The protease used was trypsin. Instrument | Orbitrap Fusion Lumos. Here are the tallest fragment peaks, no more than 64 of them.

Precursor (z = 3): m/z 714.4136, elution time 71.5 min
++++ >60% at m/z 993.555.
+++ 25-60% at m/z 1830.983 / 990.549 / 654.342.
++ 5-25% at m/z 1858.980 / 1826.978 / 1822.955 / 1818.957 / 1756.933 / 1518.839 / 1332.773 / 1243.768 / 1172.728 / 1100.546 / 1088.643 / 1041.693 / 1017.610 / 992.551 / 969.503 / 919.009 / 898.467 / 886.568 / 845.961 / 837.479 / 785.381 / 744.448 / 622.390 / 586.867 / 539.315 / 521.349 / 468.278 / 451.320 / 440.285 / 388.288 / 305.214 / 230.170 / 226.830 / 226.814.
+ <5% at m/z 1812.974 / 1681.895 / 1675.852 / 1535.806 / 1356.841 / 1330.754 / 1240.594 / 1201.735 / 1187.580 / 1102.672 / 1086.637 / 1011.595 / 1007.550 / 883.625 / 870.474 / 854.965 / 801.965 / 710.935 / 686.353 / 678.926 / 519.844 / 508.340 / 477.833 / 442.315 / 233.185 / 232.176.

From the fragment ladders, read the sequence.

The precursor at m/z 714.4136 with charge 3+ has a neutral mass of 2140.219 Da.

y ladder (C-terminus first), start = water + proton (19.018):
y1 451.320: +432.302 = K(+304.21)
y2 883.625: +432.305 = K(+304.21)
y4 1041.693: +158.068 = possibly A + S, or G + T
y5 1172.728: +131.035 = M
y6 1243.768: +71.040 = A
y7 1356.841: +113.073 = L/I
From the last y ion up to MH+: 784.39 = an unassigned stretch

b series, read from the N-terminus, beginning at a proton (1.007):
b1 468.278: +467.271 = Y with the terminal +304.21
b2 539.315: +71.037 = A
b3 654.342: +115.027 = D
b4 785.381: +131.039 = M
b5 898.467: +113.086 = L/I
b6 969.503: +71.036 = A
b7 1100.546: +131.043 = M
b8 1187.580: +87.034 = S
What remains between the final b ion and the whole peptide (MH+, less water)? 935.64 = an unassigned stretch

b 1187.580 plus y 883.625 differs from the neutral mass plus two protons by 71.03 = A

Peptide: (+304.21)-YADMLAMSAK(+304.21)K(+304.21) | calculated mass: 2140.221 Da. Note that the steps do not separate L from I.

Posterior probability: 99%
Fragment assignments: 451.320 = y1, 883.625 = y2, 442.315 = y2++, 477.833 = y3++, 1041.693 = y4, 521.349 = y4++, 1172.728 = y5, 586.867 = y5++, 1243.768 = y6, 622.390 = y6++, 1356.841 = y7, 678.926 = y7++, 744.448 = y8++, 801.965 = y9++, 837.479 = y10++, 468.278 = b1, 539.315 = b2, 654.342 = b3, 785.381 = b4, 898.467 = b5, 969.503 = b6, 1100.546 = b7, 1187.580 = b8, 845.961 = b10++, 1240.594 = b9-H2O, 440.285 = a1, 870.474 = a5, 305.214 = tag ion